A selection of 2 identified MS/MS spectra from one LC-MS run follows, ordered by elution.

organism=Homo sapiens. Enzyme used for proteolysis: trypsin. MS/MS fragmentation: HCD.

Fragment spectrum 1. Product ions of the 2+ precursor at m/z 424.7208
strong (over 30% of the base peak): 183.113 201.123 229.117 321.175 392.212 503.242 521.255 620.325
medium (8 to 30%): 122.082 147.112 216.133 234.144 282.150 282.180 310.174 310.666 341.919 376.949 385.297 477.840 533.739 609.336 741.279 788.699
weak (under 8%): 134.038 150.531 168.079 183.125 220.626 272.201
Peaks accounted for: y1 (147.112), y2 (234.144), y3 (321.175), y4 (392.212), y5 (521.255), y6 (620.325), y6 2+ (310.666), b2 (229.117), y2-H2O (216.133), y5-H2O (503.242), b3-H2O (310.174), a2 (201.123)
Peptide: EVVEASSK (99%)
Modified residues: none
Calculated monoisotopic mass: 847.4287 Da
Error: -2.0 ppm
Organism: Homo sapiens

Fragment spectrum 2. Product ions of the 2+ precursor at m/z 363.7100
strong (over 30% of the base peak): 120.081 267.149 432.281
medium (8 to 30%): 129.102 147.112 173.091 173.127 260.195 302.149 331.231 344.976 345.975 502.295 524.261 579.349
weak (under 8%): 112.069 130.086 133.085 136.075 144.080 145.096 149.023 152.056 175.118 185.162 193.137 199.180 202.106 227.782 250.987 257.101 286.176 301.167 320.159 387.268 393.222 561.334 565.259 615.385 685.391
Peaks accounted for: y1 (147.112), y2 (260.195), y3 (331.231), y4 (432.281), y5 (579.349), y1-H2O (129.102), y1-NH3 (130.086), y5-H2O (561.334), a2 (267.149), internal TA-CO (145.096), internal TA (173.091), internal TAL (286.176), internal FTA-H2O (302.149), internal FTA (320.159), immonium F (120.081)
Peptide: FFTALK (90%)
Modified residues: none
Calculated monoisotopic mass: 725.4112 Da
Error: -7.9 ppm
Organism: Homo sapiens